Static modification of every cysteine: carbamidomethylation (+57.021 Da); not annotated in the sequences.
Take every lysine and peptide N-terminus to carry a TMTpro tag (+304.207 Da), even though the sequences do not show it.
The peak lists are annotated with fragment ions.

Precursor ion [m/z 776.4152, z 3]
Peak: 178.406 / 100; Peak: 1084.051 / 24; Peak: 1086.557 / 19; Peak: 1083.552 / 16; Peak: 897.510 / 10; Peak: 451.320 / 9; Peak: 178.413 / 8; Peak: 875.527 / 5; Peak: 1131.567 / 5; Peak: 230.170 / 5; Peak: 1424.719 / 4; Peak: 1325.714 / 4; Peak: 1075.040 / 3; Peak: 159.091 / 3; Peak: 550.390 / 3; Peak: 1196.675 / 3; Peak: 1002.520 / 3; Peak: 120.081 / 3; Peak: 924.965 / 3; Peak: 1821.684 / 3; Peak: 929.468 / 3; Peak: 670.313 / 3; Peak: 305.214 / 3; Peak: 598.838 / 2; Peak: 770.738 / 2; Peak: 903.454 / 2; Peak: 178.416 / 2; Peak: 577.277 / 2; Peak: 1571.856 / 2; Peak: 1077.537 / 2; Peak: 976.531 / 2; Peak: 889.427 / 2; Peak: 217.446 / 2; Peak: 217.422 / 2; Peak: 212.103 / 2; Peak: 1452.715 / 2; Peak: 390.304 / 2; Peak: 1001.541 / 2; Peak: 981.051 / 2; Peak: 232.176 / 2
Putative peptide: no confident match
Neutral mass: 2326.224 Da

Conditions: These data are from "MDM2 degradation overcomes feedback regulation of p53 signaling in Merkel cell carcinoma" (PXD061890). Sample species: Homo sapiens. For digestion, trypsin was used. Mass spectrometer Orbitrap Fusion Lumos, fragmentation HCD.